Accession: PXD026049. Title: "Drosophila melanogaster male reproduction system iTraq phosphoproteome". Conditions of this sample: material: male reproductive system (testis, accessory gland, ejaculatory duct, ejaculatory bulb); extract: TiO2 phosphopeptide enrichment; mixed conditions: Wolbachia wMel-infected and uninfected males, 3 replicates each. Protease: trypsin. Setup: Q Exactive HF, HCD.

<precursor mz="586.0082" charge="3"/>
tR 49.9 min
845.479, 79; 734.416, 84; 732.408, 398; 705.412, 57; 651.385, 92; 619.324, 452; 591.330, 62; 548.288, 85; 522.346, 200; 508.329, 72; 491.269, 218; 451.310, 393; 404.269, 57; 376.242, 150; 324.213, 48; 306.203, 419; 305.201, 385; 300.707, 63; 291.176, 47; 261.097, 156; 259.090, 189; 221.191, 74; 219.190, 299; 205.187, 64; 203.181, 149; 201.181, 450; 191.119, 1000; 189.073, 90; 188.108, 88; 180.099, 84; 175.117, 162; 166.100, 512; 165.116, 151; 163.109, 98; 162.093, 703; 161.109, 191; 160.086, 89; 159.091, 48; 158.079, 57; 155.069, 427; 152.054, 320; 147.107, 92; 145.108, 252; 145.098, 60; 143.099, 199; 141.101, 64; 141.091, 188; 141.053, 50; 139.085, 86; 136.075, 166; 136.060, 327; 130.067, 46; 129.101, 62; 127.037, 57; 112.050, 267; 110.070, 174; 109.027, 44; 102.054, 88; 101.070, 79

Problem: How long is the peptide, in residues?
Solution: A total of 11 residues.

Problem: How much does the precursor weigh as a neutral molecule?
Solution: 1755.003 Da, the result of (m/z minus 1.00728) times 3.

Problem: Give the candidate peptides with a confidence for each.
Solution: (+304.21)-ADGALLLM(+15.99)EAK(+304.21)
Estimated probability: 0.99

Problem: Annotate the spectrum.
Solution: 619.324 (b4+); 732.408 (b5+); 451.310 (y1+); 491.269 (b2+); 522.346 (y2+); 376.242 (b1+); 651.385 (y3+); 102.054 (imm E); 548.288 (b3+); 734.416 (y4-CH4SO+); 591.330 (a4+)

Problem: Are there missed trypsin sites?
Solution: No missed cleavages.